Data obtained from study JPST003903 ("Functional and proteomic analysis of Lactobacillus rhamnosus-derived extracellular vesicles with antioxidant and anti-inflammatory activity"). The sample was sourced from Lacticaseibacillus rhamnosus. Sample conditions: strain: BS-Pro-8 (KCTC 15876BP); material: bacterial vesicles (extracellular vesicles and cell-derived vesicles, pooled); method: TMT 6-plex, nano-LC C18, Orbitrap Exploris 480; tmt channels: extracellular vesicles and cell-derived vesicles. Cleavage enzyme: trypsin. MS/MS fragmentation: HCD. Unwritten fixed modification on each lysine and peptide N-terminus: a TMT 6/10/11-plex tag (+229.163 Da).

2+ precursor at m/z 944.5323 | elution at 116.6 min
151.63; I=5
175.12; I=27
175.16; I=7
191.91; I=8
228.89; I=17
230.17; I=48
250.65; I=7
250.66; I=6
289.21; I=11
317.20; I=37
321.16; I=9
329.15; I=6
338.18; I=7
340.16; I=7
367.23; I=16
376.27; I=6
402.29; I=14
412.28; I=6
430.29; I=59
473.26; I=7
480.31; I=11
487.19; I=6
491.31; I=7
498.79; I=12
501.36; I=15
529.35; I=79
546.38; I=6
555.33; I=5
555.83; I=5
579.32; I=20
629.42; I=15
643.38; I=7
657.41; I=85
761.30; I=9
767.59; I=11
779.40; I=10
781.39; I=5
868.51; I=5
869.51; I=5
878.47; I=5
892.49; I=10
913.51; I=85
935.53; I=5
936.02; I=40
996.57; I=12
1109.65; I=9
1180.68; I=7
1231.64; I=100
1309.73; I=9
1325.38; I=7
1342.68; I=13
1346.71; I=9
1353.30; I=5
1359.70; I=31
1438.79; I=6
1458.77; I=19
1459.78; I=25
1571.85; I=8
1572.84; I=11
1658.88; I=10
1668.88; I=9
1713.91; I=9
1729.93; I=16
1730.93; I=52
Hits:
1) SLVQPNQLAEQIYR, probability 99%
Monoisotopic mass: 1887.0417 Da
Precursor mass error: +4.4 ppm
Bonds covered: 11 of 13
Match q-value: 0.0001
Protein: Chaperone protein ClpB (clpB, A0AB74ICC0)
Organism: Lacticaseibacillus rhamnosus
Observed mass: 1887.050 Da
Order not fixed by the main ion series: P5-N6, Q11-I12
Annotation:
y10: 1231.64
b4: 657.41
b3: 529.35
b2: 430.29
cleaved tag: 230.17
precursor-NH3^2: 936.02
b1: 317.20
y11: 1359.70
y1: 175.12
y12 M+1: 1459.78
y4: 579.32
y12: 1458.77
a4: 629.42
a3: 501.36
a2: 402.29
y11-NH3: 1342.68
b7: 996.57
y13 M+1: 1572.84
a1: 289.21
y7: 892.49
y6: 779.40
y2-NH3: 321.16
b8: 1109.65
b10: 1309.73
y13: 1571.85
y2: 338.18
int(QPN): 340.16
b9: 1180.68
int(AEQ): 329.15
b2-H2O: 412.28
b6 M+1: 869.51
b6: 868.51